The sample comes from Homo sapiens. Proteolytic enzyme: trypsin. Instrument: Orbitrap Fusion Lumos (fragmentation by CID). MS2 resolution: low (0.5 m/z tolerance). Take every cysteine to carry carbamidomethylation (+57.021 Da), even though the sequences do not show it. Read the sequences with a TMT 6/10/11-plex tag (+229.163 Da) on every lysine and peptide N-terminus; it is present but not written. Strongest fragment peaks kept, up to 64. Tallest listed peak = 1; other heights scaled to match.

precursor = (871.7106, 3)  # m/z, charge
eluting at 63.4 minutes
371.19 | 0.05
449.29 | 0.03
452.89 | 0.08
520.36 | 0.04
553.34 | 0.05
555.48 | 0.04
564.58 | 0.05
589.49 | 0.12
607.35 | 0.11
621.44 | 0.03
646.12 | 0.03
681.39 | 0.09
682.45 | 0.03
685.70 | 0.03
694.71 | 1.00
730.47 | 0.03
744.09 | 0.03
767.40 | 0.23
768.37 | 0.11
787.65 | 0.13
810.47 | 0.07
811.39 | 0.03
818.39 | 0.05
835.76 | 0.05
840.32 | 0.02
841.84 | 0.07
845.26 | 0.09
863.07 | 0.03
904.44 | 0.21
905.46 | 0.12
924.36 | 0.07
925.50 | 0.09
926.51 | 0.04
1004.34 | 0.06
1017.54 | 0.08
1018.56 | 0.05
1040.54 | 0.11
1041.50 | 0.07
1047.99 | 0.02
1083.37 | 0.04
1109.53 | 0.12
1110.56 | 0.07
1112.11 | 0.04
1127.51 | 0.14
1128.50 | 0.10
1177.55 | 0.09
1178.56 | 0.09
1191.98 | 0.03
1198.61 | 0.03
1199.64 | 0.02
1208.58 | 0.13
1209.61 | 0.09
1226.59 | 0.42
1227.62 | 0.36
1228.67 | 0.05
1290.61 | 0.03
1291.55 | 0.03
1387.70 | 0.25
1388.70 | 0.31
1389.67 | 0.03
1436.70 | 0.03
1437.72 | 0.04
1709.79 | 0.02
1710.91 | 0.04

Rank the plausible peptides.
1) CYQEDDSVPICIHCSAGCGR [99%]

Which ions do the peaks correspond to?
y4 = 449.29, y5 = 520.36, y6 = 607.35, y7 = 767.40, y8 = 904.44, y8^2+ = 452.89, y9 = 1017.54, y10 = 1177.55, y10^2+ = 589.49, y11 = 1290.61, y11^2+ = 646.12, y12 = 1387.70, y12^2+ = 694.71, y13^2+ = 744.09, y14^2+ = 787.65, y15^2+ = 845.26, b2 = 553.34, b3 = 681.39, b4 = 810.47, b5 = 925.50, b6 = 1040.54, b7 = 1127.51, b8 = 1226.59, b10 = 1436.70, b12 = 1709.79, b7-H2O = 1109.53, b8-H2O = 1208.58, a8 = 1198.61, b3 isotope = 682.45, y7 isotope = 768.37, b4 isotope = 811.39, y8 isotope = 905.46, b5 isotope = 926.51, y9 isotope = 1018.56, b6 isotope = 1041.50, b7 isotope = 1128.50, y10 isotope = 1178.56, b8 isotope = 1227.62, y11 isotope = 1291.55